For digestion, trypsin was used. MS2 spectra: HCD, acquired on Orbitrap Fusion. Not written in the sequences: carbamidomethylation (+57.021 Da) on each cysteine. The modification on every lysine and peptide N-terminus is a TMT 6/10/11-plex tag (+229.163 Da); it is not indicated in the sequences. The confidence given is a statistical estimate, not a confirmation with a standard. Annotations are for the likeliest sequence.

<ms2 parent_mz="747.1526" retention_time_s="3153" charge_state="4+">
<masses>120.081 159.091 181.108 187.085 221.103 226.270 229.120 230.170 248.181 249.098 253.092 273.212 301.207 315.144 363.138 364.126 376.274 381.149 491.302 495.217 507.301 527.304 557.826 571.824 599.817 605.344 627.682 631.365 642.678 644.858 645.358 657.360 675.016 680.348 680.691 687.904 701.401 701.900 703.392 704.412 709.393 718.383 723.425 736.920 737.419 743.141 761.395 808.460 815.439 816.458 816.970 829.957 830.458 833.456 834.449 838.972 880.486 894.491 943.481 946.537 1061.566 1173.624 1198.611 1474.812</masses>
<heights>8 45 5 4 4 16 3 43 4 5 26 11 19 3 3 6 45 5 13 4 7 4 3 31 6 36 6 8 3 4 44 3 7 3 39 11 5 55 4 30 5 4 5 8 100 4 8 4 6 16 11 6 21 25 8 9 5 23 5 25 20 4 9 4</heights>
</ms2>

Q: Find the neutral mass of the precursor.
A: The neutral mass is 2984.581 Da, from (m/z − 1.00728) × 4.

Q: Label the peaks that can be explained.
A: 120.08: imm(F), 159.09: imm(W), 230.17: cleaved tag, 253.09: int(HD), 273.21: a_1, 301.21: b_1, 315.14: int(WQ), 376.27: y_1, 381.15: int(QHD), 491.30: y_2, 495.22: int(HDLE), 507.30: b_5²⁺, 527.30: b_3, 571.82: b_6²⁺, 599.82: y_8²⁺, 605.34: y_3, 645.36: b_7²⁺, 680.69: b_13³⁺, 701.90: b_8²⁺, 704.41: y_4, 718.38: b_14³⁺, 737.42: b_9²⁺, 761.40: b_15³⁺, 815.44: y_5-H2O, 830.46: b_10²⁺, 833.46: y_5, 894.49: b_11²⁺, 946.54: y_6, 1061.57: y_7

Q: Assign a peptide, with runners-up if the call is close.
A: APEKEEFLAWQHDLEVNDK
Estimated probability: 99%
Lower-ranked matches: none found

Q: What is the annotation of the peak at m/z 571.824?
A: The ion b_6²⁺ accounts for m/z 571.824: the first 6 residues (APEKEE), charge 2+.

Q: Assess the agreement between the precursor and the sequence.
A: The mass error is -1.3 ppm, as the calculated m/z is 747.1536.

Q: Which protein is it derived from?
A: 5'-AMP-activated protein kinase subunit beta-1 (PRKAB1, Q9Y478), residues 54 to 72.